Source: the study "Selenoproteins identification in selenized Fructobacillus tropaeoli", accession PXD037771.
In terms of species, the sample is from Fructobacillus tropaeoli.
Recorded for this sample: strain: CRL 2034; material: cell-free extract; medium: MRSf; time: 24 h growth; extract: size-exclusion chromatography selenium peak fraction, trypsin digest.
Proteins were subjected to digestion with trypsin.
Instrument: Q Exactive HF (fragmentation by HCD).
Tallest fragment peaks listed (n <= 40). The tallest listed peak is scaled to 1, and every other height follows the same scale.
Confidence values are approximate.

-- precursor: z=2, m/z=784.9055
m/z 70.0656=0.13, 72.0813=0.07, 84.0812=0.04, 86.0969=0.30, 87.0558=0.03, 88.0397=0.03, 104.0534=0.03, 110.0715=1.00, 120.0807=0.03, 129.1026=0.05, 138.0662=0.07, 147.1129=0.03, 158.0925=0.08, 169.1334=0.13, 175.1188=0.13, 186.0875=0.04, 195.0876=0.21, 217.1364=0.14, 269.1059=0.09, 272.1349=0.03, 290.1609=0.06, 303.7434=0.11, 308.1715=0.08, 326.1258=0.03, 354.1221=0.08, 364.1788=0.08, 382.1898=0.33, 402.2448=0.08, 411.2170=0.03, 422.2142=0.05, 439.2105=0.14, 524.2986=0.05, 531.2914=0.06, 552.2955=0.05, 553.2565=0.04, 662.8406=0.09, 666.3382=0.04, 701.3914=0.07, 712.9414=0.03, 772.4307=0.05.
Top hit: LMHGLNMAGIELNR
P(correct): 99%
Molecular formula: C66H113N21O19S2
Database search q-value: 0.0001
Taxon: Fructobacillus tropaeoli
Residues whose order the peaks leave open: L1-M2, G9-I10, L12-N13
What each peak is:
- 175.1188: y(1)
- 402.2448: y(3)
- 531.2914: y(4)
- 701.3914: y(6)
- 772.4307: y(7)
- 662.8406: y(12)(2+)
- 382.1898: b(3)
- 439.2105: b(4)
- 552.2955: b(5)
- 666.3382: b(6)
- 158.0925: y(1)-NH3
- 272.1349: y(2)-NH3
- 364.1788: b(3)-H2O
- 217.1364: a(2)
- 411.2170: a(4)
- 524.2986: a(5)
- 195.0876: int. HG
- 269.1059: int. MH
- 308.1715: int. HGL
- 326.1258: int. MHG
- 422.2142: int. HGLN
- 86.0969: imm L/I
- 87.0558: imm N
- 104.0534: imm M
- 110.0715: imm H